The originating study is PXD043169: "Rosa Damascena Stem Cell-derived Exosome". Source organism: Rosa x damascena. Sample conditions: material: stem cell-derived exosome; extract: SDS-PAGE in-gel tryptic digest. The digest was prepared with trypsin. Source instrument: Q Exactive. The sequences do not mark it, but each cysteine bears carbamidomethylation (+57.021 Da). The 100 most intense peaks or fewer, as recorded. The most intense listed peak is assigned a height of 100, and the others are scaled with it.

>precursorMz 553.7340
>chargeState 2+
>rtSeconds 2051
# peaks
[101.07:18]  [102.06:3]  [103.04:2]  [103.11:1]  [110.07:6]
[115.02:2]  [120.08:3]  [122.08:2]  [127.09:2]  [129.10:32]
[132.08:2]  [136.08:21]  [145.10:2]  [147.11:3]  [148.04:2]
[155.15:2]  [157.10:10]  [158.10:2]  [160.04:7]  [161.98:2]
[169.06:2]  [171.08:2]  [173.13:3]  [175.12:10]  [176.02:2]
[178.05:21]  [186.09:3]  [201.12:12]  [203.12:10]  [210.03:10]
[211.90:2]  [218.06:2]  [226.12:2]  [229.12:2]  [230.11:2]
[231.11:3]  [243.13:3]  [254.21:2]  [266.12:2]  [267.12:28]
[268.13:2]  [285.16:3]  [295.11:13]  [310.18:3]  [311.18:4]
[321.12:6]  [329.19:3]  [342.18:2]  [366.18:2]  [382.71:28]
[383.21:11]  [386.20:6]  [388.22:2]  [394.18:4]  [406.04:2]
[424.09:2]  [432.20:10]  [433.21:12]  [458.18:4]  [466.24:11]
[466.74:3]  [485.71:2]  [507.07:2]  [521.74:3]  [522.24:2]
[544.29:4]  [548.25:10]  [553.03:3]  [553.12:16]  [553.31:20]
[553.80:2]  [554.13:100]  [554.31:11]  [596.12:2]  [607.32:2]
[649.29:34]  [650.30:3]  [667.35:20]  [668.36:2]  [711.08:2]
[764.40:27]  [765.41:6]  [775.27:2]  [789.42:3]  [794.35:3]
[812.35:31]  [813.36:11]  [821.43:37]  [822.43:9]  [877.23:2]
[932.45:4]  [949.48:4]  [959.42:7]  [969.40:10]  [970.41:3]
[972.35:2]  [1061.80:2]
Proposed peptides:
  M(+15.99)FYTDSNGR 99%
Modifications: oxidation on M1
Error: +3.2 ppm
Cleavages seen: 6 of 8
Source protein: Alpha-mannosidase (RchiOBHm_Chr2g0099201, A0A2P6RLT0)
Location: 733-741
Observed mass: 1105.453 Da
Peaks accounted for: 175.12 [y1]; 433.21 [y4]; 548.25 [y5]; 649.29 [y6]; 812.35 [y7]; 959.42 [y8]; 295.11 [b2]; 458.18 [b3]; 266.12 [y5-17^2+]; 794.35 [y7-18]; 231.11 [b2-64]; 394.18 [b3-64]; 267.12 [a2]; 521.74 [precursor-64^2+]; 120.08 [immonium F]; 136.08 [immonium Y]; 522.24 [precursor-64^2+ iso1]; 650.30 [y6 iso1]; 813.36 [y7 iso1]